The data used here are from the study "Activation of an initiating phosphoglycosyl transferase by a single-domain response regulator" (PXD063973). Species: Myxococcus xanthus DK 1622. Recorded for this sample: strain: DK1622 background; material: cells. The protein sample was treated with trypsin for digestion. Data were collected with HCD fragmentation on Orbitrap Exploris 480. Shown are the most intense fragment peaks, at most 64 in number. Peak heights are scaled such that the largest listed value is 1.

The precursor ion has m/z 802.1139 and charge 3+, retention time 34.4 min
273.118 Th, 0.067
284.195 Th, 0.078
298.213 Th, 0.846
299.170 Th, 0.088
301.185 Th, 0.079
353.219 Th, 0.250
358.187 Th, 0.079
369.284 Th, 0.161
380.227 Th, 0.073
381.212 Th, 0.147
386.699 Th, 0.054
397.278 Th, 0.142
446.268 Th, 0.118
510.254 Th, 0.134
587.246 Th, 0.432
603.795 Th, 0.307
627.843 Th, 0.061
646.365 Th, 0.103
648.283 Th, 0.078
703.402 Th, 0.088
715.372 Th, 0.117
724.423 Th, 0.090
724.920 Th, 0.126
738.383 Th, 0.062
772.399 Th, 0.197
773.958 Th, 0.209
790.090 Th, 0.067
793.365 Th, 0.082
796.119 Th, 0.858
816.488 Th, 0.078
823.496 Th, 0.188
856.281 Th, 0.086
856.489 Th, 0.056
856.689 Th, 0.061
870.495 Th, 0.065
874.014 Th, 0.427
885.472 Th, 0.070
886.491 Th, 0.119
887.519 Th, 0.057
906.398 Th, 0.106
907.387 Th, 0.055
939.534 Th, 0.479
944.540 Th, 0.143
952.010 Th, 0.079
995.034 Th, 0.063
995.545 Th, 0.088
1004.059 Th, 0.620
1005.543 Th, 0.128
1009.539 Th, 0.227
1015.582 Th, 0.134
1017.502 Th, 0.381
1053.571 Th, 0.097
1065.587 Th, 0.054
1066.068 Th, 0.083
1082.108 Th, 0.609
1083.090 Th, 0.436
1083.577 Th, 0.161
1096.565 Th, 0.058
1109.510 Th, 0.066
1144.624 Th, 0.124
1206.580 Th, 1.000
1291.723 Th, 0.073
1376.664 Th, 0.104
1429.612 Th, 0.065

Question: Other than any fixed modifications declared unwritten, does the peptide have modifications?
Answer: No.

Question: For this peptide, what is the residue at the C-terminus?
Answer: R, arginine.

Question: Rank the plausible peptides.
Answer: QLGVEMTVVRPPVLLGPGDTLGR
P(correct): 0.99
Lower-ranked matches: none close

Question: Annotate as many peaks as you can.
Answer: 796.12 [prec-18^3+] | 1004.06 [y19^2+] | 1082.11 [y21^2+] | 939.53 [y18^2+] | 874.01 [y17^2+] | 773.96 [y15^2+] | 772.40 [y8] | 823.50 [y16^2+] | 381.21 [b4-17] | 510.25 [b5-17] | 724.92 [y14^2+ 13C] | 446.27 [y4] | 715.37 [y7] | 646.37 [y13^2+] | 1053.57 [y20^2+] | 724.42 [y14^2+] | 299.17 [b3] | 995.55 [y19-17^2+] | 358.19 [y7^2+] | 284.20 [LLG internal] | 380.23 [b4-18] | 1291.72 [y13] | 885.47 [y9] | 995.03 [y19-18^2+] | 1096.57 [b10-17] | 386.70 [y8^2+]
Probable co-eluting peptide: IIAVPGEFFDVNPGK (2+), giving 298.21 [b3] | 301.19 [y3] | 397.28 [b4] | 1206.58 [y11]